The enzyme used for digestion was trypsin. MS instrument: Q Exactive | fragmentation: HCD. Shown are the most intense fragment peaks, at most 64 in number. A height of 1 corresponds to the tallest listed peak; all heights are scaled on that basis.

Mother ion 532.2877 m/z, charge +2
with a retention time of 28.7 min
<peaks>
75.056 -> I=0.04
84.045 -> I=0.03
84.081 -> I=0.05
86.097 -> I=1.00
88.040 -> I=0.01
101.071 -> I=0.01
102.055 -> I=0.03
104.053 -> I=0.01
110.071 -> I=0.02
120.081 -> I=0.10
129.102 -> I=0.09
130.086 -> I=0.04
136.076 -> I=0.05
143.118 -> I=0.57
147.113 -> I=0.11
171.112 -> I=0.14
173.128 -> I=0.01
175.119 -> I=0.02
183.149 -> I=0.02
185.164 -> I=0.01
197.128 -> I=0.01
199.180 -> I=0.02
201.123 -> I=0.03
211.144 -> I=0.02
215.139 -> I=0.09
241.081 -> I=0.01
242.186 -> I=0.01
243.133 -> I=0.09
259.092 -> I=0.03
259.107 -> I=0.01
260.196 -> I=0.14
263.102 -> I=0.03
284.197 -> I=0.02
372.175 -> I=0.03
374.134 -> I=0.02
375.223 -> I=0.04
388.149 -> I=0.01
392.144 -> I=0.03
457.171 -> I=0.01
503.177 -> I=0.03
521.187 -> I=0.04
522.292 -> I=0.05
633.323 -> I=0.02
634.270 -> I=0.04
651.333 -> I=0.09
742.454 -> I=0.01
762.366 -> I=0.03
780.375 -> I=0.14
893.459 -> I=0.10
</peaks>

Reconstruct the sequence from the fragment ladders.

The precursor ion (m/z 532.2877, charge 2+) has a neutral mass of 1062.561 Da.

Here is the y series, read from the C-terminus and starting from water plus a proton (19.018):
y1 147.113: +128.095 = K
y2 260.196: +113.083 = L/I
y3 375.223: +115.027 = D
y4 522.292: +147.069 = F
y5 651.333: +129.041 = E
y6 780.375: +129.042 = E
y7 893.459: +113.084 = L/I
From the final y ion to the whole peptide (MH+): 170.11 = perhaps A + V, or G + L/I (order unknown)

b series, reading in from the N-terminus, initial value a proton (1.007):
b2 171.112: +170.105 = perhaps A + V, or G + L/I (order unknown)
b3 284.197: +113.085 = L/I

What the steps support is {170.105}LEEFDLK; they leave the rest open. Each L may be isoleucine.

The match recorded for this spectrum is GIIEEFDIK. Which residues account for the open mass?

GI accounts for the 170.105 gap (calc. 170.106).
The whole peptide comes to 1062.560 Da, against 1062.561 measured.

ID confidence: 99%
Matched peaks:
84.045: imm. E-H2O
84.081: imm. K-NH3
86.097: imm. L/I
88.040: imm. D
102.055: imm. E
120.081: imm. F
129.102: y1-H2O
130.086: y1-NH3
143.118: a2
147.113: y1
171.112: b2
215.139: int. IE-CO
241.081: int. EE-H2O
242.186: y2-H2O
243.133: int. IE
259.092: int. EE
260.196: y2
263.102: int. FD
284.197: b3
372.175: int. IEE
374.134: int. EFD-H2O
375.223: y3
392.144: int. EFD
521.187: int. EEFD
522.292: y4
633.323: y5-H2O
651.333: y5
762.366: y6-H2O
780.375: y6
893.459: y7